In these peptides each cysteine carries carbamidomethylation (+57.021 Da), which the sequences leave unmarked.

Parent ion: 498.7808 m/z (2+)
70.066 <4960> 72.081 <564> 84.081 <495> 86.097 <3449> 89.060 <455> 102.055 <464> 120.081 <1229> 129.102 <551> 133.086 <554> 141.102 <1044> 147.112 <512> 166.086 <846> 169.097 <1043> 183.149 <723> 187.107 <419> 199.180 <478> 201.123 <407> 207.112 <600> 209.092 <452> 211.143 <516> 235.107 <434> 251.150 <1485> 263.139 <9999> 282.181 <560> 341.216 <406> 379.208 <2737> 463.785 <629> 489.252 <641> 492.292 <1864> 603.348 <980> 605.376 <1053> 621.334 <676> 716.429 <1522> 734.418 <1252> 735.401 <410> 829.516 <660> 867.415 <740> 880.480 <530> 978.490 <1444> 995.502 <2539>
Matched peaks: y1 +F (166.086); y2 +P (263.139); b2 +LH (251.150); b3 +Q (379.208); b4 +I (492.292); b5 +L (605.376); b6 +E (734.418); imm. P (70.066); imm. L/I (86.097); imm. E (102.055); imm. F (120.081)
Leading candidate: LHQILEPF, probability 0.99
Chemical formula: C48H73N11O12
Precursor mass error: +3.0 ppm
Intensity explained: 58%
Bonds covered: 6 of 7
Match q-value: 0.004
Peptide ends: one end was not made by the enzyme
Stretches of unproven order: L1-H2

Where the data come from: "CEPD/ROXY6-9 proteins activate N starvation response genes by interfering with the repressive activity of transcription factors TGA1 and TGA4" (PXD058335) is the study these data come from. The sample was prepared from Arabidopsis thaliana. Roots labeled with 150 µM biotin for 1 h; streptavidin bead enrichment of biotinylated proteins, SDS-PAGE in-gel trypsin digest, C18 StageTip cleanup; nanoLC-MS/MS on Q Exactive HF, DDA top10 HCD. Conditions of this sample: strain: Col-0; material: root; treatment: biotin 150 µM, 1 h; extract: streptavidin pull-down of biotinylated proteins. Digested with trypsin. Note that the instrument was Q Exactive HF. Charge deconvolution was applied to those fragments whose charge was readable.